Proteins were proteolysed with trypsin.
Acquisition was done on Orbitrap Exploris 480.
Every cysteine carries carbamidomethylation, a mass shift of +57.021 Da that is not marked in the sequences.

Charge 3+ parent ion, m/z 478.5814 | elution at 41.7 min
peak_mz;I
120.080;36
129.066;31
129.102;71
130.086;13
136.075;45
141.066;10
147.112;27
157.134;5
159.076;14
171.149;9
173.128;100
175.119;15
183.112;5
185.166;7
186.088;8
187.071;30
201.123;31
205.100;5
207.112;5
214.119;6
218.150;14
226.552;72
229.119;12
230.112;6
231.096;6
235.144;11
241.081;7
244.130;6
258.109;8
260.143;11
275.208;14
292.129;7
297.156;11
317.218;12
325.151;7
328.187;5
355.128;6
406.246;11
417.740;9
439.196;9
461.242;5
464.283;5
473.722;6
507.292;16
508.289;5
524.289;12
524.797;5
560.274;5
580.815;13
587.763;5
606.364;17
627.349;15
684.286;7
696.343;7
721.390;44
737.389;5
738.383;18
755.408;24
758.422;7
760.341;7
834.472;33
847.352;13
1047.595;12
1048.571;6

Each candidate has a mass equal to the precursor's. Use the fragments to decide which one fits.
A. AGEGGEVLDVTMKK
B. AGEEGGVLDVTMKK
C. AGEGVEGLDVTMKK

Option B, AGEEGGVLDVTMKK. Count the b and y ions that match: 10 for A, 12 for B and 10 for C.

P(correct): 99%
Annotated peaks:
m/z 129.066: b2
m/z 129.102: y1-H2O
m/z 130.086: y1-NH3
m/z 147.112: y1
m/z 214.119: internal-GGV
m/z 230.112: a3
m/z 258.109: b3
m/z 275.208: y2
m/z 328.187: internal-VLD
m/z 406.246: y3
m/z 417.740: y7²⁺
m/z 507.292: y4
m/z 524.289: y10²⁺
m/z 606.364: y5
m/z 721.390: y6
m/z 834.472: y7
m/z 1047.595: y10
Looks chimeric with: TVQYFVAK (2+), giving b2 201.123, y2 218.150, y3 317.218, y4 464.283, y5 627.349, b6 738.383, y6 755.408